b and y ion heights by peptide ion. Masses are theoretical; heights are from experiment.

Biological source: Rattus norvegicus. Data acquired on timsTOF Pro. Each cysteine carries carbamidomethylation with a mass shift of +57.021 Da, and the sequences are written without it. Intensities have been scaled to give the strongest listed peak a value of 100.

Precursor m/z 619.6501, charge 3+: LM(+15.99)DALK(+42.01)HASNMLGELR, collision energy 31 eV
376.154	31	b3
447.191	69	b4
469.742	63	b8^2+
474.267	85	y4
564.285	70	y10^2+
587.351	79	y5
635.800	100	b11^2+
649.338	68	y11^2+
705.880	67	y12^2+
718.392	49	y6
730.380	34	b6
741.398	47	y13^2+
785.374	54	b14^2+
798.912	77	y14^2+
832.435	53	y7
867.439	48	b7
872.429	83	y15^2+
919.467	44	y8
990.504	85	y9
1127.563	50	y10

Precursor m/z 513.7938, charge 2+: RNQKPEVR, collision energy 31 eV
271.151	66	b2
274.187	61	y2
399.210	64	b3
500.283	48	y4
628.378	50	y5
753.400	88	b6
756.436	74	y6
870.479	100	y7

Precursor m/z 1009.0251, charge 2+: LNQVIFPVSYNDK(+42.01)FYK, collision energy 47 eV
228.134	30	b2
310.176	12	y2
356.193	46	b3
455.261	75	b4
457.245	18	y3
568.345	100	b5
627.350	22	y4
715.414	49	b6
742.377	23	y5
812.466	22	b7
856.420	11	y6
911.535	11	b8
998.567	13	b9
1019.483	28	y7
1106.515	21	y8
1205.584	29	y9
1302.636	16	y10
1449.705	37	y11
1562.789	17	y12
1661.857	19	y13

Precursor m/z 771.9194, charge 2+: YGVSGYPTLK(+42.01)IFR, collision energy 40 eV
221.092	100	b2
320.160	38	b3
322.187	35	y2
407.193	37	b4
435.271	33	y3
464.214	51	b5
605.377	46	y4
627.277	62	b6
718.461	34	y5
724.330	25	b7
819.509	48	y6
916.561	94	y7
938.462	48	b9
1079.625	34	y8
1136.646	43	y9
1223.678	48	y10

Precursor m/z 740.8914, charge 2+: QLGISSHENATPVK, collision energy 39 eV
343.234	100	y3
412.255	42	b4
444.282	57	y4
499.287	83	b5
723.378	75	b7
758.404	57	y7
982.495	35	y9
1037.501	44	b10
1069.527	28	y10
1138.549	43	b11
1239.633	73	y12

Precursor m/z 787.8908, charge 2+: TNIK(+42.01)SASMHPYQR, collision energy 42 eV
329.182	32	b3
466.241	42	y3
499.287	12	b4
563.294	66	y4
586.320	34	b5
657.357	35	b6
700.353	54	y5
744.389	40	b7
831.393	32	y6
875.429	36	b8
918.425	50	y7
989.462	22	y8
1012.488	32	b9
1076.494	100	y9
1246.600	19	y10